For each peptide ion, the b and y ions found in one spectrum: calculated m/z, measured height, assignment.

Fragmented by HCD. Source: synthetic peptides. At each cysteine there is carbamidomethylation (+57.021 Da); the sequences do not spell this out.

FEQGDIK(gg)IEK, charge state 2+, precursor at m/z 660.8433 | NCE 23
147.1128; 10 (y1)
276.1554; 17 (y2)
277.1183; 77 (b2)
389.2395; 10 (y3)
405.1768; 36 (b3)
522.7878; 93 (y8^2)
587.3091; 21 (y9^2)
631.3774; 28 (y4)
690.3093; 14 (b6)
744.4614; 25 (y5)
859.4883; 16 (y6)
916.5098; 94 (y7)
932.4472; 13 (b7)
1044.5684; 100 (y8)
1045.5312; 30 (b8)
1174.5739; 14 (b9)

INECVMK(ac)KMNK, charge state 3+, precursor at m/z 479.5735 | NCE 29
131.0815; 20 (y2^2)
147.1128; 23 (y1)
228.1343; 14 (b2)
261.1557; 16 (y2)
357.1768; 1 (b3)
392.1962; 16 (y3)
411.2222; 9 (y6^2)
460.7564; 9 (y7^2)
520.2912; 16 (y4)
540.7718; 29 (y8^2)
605.2931; 31 (y9^2)
645.8038; 3 (b10^2)
662.3145; 100 (y10^2)
690.3967; 22 (y5)
821.4372; 35 (y6)
920.5056; 18 (y7)
1080.5363; 14 (y8)

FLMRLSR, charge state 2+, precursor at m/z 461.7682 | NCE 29
175.1190; 100 (y1)
261.1598; 85 (b2)
266.1717; 3 (y4^2)
331.6920; 24 (y5^2)
375.2350; 48 (y3)
388.2340; 24 (y6^2)
548.3013; 21 (b4)
661.3854; 15 (b5)
662.3766; 24 (y5)
748.4174; 52 (b6)

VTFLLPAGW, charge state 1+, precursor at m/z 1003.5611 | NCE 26
262.1186; 5 (y2)
333.1557; 3 (y3)
348.1918; 7 (b3)
430.2085; 100 (y4)
461.2758; 22 (b4)
543.2925; 11 (y5)
574.3599; 14 (b5)
671.4127; 2 (b6)
742.4498; 2 (b7)
799.4713; 3 (b8)
803.4450; 1 (y7)

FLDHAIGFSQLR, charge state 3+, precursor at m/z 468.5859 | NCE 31
175.1190; 15 (y1)
252.1505; 4 (y4^2)
257.1264; 7 (b4^2)
261.1598; 4 (b2)
288.2030; 21 (y2)
292.6450; 5 (b5^2)
325.6847; 3 (y5^2)
376.1867; 1 (b3)
416.2616; 25 (y3)
503.2936; 100 (y4)
513.2456; 17 (b4)
514.7855; 15 (y9^2)
572.2989; 9 (y10^2)
584.2827; 36 (b5)
628.8409; 11 (y11^2)
650.3621; 23 (y5)
697.3668; 8 (b6)
707.3835; 96 (y6)
754.3882; 25 (b7)
820.4676; 32 (y7)
891.5047; 29 (y8)
901.4567; 5 (b8)
1028.5636; 2 (y9)

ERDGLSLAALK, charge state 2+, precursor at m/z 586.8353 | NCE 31
147.1128; 55 (y1)
260.1969; 42 (y2)
286.1510; 14 (b2)
331.2340; 22 (y3)
386.2034; 12 (b7^2)
401.1779; 52 (b3)
402.2711; 12 (y4)
421.7220; 30 (b8^2)
457.2405; 13 (b9^2)
513.7825; 2 (b10^2)
515.3552; 5 (y5)
522.3140; 28 (y10^2)
571.2834; 4 (b5)
602.3872; 9 (y6)
658.3155; 8 (b6)
715.4713; 1 (y7)
771.3995; 17 (b7)
772.4927; 34 (y8)
842.4366; 37 (b8)
887.5197; 14 (y9)
913.4738; 100 (b9)
1026.5579; 52 (b10)

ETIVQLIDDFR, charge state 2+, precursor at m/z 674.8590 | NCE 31
175.1190; 7 (y1)
231.0975; 28 (b2)
322.1874; 65 (y2)
344.1816; 38 (b3)
437.2143; 20 (y3)
443.2500; 10 (b4)
453.7376; 3 (y7^2)
503.2718; 2 (y8^2)
552.2413; 35 (y4)
571.3086; 7 (b5)
665.3253; 66 (y5)
684.3926; 4 (b6)
778.4094; 89 (y6)
906.4680; 100 (y7)
1005.5364; 76 (y8)
1118.6205; 18 (y9)

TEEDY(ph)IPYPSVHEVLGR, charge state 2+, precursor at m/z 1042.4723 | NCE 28
175.1190; 3 (y1)
231.0975; 4 (b2)
232.1404; 4 (y2)
345.2245; 4 (y3)
360.1401; 4 (b3)
444.2929; 4 (y4)
475.1671; 6 (b4)
497.2774; 3 (y9^2)
573.3355; 1 (y5)
627.3355; 4 (y11^2)
683.8775; 1 (y12^2)
710.3944; 10 (y6)
718.1967; 31 (b5)
831.2808; 13 (b6)
862.9058; 1 (y14^2)
993.5476; 36 (y9)
1091.3969; 4 (b8)
1156.6110; 4 (y10)
1253.6637; 100 (y11)
1366.7478; 6 (y12)

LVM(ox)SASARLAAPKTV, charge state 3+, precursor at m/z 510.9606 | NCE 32
118.0863; 10 (y1)
213.1598; 67 (b2)
219.1339; 53 (y2)
347.2289; 7 (y3)
360.1952; 19 (b3)
416.7209; 2 (b8^2)
444.2816; 47 (y4)
447.2272; 3 (b4)
473.2629; 14 (b9^2)
507.3087; 16 (y10^2)
508.7815; 1 (b10^2)
515.3188; 9 (y5)
542.8273; 12 (y11^2)
544.3000; 2 (b11^2)
586.3433; 60 (y12^2)
592.8264; 8 (b12^2)
659.8610; 100 (y13^2)
699.4399; 1 (y7)
709.3952; 22 (y14^2)
855.5411; 2 (y8)
926.5782; 3 (y9)
1013.6102; 9 (y10)
1016.5557; 2 (b10)
1084.6473; 1 (y11)
1087.5929; 7 (b11)
1171.6793; 3 (y12)

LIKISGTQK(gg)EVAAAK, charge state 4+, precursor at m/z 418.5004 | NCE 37
147.1128; 82 (y1)
180.6157; 1 (y4^2)
218.1499; 89 (y2)
227.1754; 14 (b2)
230.1499; 2 (y5^2)
289.1870; 65 (y3)
355.2704; 16 (b3)
360.2242; 100 (y4)
415.7402; 2 (y7^2)
459.2926; 60 (y5)
468.3544; 17 (b4)
530.2933; 2 (y9^2)
555.3865; 5 (b5)
588.3351; 43 (y6)
612.4079; 5 (b6)
713.4556; 3 (b7)
722.9095; 2 (y13^2)
830.4730; 7 (y7)
841.5142; 5 (b8)
958.5316; 3 (y8)
1203.6328; 2 (y11)

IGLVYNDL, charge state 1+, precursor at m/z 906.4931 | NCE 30
132.1019; 2 (y1)
171.1128; 17 (b2)
247.1288; 10 (y2)
284.1969; 100 (b3)
361.1718; 13 (y3)
383.2653; 23 (b4)
524.2351; 15 (y4)
546.3286; 7 (b5)
623.3035; 2 (y5)
660.3715; 4 (b6)
775.3985; 7 (b7)

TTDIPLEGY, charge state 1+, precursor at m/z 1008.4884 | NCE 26
182.0812; 1 (y1)
318.1296; 9 (b3)
368.1452; 4 (y3)
431.2137; 6 (b4)
528.2664; 5 (b5)
578.2820; 100 (y5)
641.3505; 4 (b6)
691.3661; 3 (y6)
770.3931; 6 (b7)
827.4146; 2 (b8)